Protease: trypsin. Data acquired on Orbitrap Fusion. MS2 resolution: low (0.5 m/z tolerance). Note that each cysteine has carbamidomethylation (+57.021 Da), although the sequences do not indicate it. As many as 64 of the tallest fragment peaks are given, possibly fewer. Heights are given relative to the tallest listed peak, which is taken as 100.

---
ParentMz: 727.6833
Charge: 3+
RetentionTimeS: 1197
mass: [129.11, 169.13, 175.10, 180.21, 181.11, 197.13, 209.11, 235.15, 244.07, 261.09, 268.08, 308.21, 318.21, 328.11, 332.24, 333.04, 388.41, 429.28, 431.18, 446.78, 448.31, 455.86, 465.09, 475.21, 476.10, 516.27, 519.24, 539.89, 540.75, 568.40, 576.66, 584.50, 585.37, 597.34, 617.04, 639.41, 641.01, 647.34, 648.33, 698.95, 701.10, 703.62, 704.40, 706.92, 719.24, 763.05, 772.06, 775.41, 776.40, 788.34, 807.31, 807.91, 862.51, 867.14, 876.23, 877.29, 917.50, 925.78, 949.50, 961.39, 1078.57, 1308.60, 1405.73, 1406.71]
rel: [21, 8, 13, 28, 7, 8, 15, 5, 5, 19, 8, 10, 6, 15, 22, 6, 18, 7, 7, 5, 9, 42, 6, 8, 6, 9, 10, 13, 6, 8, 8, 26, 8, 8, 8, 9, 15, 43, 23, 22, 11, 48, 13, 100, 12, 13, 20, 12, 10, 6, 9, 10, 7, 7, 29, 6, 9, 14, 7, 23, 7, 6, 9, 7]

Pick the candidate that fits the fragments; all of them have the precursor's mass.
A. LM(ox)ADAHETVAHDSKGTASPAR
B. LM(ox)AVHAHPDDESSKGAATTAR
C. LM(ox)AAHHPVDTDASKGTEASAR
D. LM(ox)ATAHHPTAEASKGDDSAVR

Candidate B, LM(ox)AVHAHPDDESSKGAATTAR.

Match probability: 0.99
Explained peaks:
175.10 → y(1)
261.09 → b(2)
332.24 → b(3)
388.41 → y(8)^2+
448.31 → y(4)
475.21 → y(10)^2+
519.24 → y(5)
539.89 → y(11)^2+
568.40 → b(5)
584.50 → y(17)^3+
597.34 → y(12)^2+
617.04 → b(11)^2+
639.41 → b(6)
641.01 → y(19)^3+
647.34 → y(7)
648.33 → y(7) iso1
703.62 → y(14)^2+ or b(13)^2+
763.05 → y(15)-H2O^2+
772.06 → y(15)^2+
775.41 → y(8)
807.31 → y(16)^2+
862.51 → y(9)
876.23 → y(17)^2+
925.78 → y(18)^2+
949.50 → y(10)
961.39 → y(19)^2+
1078.57 → y(11)
1308.60 → y(13)
1405.73 → y(14)